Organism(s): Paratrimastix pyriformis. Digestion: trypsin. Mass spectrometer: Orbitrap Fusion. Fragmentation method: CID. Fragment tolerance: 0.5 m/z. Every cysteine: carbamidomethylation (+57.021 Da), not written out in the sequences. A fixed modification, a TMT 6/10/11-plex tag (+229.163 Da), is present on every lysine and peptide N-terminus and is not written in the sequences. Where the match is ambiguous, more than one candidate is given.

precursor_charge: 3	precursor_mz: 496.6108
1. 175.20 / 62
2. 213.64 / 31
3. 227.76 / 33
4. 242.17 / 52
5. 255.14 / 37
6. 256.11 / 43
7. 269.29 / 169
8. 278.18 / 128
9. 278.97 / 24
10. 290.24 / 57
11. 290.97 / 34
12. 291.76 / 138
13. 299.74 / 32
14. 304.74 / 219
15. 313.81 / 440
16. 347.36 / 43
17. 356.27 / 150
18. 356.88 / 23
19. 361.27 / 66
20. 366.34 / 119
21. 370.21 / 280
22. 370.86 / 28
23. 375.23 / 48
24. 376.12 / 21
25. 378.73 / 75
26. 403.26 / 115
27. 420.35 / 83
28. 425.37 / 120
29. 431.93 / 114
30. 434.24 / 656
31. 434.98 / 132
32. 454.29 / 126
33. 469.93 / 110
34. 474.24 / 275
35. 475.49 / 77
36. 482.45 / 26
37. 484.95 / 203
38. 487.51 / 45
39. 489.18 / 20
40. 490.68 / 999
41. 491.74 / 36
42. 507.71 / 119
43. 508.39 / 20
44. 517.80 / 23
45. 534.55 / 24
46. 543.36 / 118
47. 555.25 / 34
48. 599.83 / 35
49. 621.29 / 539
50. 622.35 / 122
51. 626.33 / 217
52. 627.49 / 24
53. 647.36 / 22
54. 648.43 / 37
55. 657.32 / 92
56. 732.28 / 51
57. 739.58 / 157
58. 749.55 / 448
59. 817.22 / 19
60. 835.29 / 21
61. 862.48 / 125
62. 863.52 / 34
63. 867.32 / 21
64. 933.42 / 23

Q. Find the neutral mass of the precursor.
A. 1486.811 Da. Working: subtract the proton mass 1.00728 from the m/z, then multiply by 3.

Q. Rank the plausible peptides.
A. {"SHTAIQFALDR": "firm, 99%"}

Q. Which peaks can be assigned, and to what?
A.
490.68: prec-18^3
434.24: b(6)^2
621.29: y(5)
749.55: y(6)
313.81: b(4)^2
370.21: b(5)^2
474.24: y(4)
626.33: b(4)
739.58: b(5)
278.18: b(3)^2
454.29: b(2)
862.48: y(7)
622.35: y(5) iso1
425.37: b(6)-18^2
366.34: y(6)-18^2
507.71: b(7)^2
543.36: b(8)^2
403.26: y(3)
431.93: y(7)^2
657.32: b(10)^2
175.20: y(1)
290.24: y(2)
375.23: y(6)^2
599.83: b(9)^2
555.25: b(3)
863.52: y(7) iso1
227.76: b(2)^2
627.49: b(4) iso1
517.80: y(9)^2

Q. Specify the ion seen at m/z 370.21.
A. For m/z 370.21, the assignment is b(5)^2: the first 5 residues (SHTAI), charge 2+.